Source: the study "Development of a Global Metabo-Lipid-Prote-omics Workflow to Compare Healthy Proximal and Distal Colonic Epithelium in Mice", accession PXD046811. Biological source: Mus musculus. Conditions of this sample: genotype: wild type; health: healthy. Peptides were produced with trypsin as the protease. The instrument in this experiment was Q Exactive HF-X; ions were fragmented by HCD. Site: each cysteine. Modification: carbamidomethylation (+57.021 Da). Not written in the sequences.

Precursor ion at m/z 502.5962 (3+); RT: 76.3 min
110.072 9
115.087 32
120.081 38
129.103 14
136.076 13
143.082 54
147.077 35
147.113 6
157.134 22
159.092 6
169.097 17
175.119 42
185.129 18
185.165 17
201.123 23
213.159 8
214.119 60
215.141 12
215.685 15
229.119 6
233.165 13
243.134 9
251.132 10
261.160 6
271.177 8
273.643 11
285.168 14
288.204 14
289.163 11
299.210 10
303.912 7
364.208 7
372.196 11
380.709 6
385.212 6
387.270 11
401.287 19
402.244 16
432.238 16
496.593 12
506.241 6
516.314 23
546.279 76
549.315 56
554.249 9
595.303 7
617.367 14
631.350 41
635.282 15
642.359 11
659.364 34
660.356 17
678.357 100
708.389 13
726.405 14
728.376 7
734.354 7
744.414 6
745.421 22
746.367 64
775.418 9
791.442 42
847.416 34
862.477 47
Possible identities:
1. RQFNLTDDDLLR (99%)
PTMs: none
Calculated monoisotopic mass: 1504.7634 Da
Matched intensity: 32%
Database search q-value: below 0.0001
Measured neutral mass: 1504.767 Da
Matched peaks:
imm(F): 120.081
y(1): 175.119
y(2)-17: 271.177
b(4)^2: 273.643
b(2): 285.168
y(2): 288.204
b(6)-17^2: 372.196
b(6)^2: 380.709
y(3): 401.287
b(3): 432.238
precursor-18^3: 496.593
y(4): 516.314
b(4): 546.279
b(5): 659.364
y(6): 746.367
y(7): 847.416
Probable second peptide in the scan: AAALEFLNR [z=2] - b(2) 143.082, b(3) 214.119, y(2) 289.163, y(3) 402.244, y(4) 549.315, y(5) 678.357, y(6) 791.442, y(7) 862.477